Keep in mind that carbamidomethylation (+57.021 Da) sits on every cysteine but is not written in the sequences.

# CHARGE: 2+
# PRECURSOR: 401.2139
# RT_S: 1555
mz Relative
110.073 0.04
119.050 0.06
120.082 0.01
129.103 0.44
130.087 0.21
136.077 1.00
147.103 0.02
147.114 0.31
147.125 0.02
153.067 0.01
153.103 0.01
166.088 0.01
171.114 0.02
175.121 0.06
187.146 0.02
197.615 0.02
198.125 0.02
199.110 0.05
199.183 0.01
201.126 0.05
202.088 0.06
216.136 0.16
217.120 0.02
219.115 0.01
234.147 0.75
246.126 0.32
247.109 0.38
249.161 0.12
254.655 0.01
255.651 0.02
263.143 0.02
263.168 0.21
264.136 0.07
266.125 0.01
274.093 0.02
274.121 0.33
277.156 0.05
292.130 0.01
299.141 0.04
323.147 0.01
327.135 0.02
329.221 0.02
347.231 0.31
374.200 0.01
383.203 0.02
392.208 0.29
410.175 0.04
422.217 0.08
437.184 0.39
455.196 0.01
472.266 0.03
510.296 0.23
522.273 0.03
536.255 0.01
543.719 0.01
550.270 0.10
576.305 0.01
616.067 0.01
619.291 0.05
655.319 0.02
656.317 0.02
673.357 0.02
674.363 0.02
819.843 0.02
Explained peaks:
* 136.077 = immonium Y
* 234.147 = y2
* 129.103 = y1-H2O
* 437.184 = b3-H2O
* 274.121 = b2-H2O
* 347.231 = y3
* 147.114 = y1
* 392.208 = parent-H2O++
* 510.296 = y4
* 130.087 = y1-NH3
* 216.136 = y2-H2O
* 249.161 = internal YL-CO
* 550.270 = b4-H2O
* 264.136 = a2
* 201.126 = internal LS
* 277.156 = internal YL
* 299.141 = internal YY-CO
* 327.135 = internal YY
* 329.221 = y3-H2O
* 217.120 = y2-NH3
* 255.651 = y4++
* 655.319 = b5
* 673.357 = y5
* 455.196 = b3
* 292.130 = b2
Best hit: QYYLSK (prob. 98%)
Modifications: none
Theoretical neutral mass: 800.4069 Da
Precursor error: +8.0 ppm
Explained intensity: 73%
Bonds covered: 5 of 5
Source protein: 26S proteasome regulatory subunit 8 (PSMC5, P62195)
Order not shown by the fragments: none

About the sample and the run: This sample is of Homo sapiens origin. For digestion, trypsin was used. Precursor fragmentation: HCD.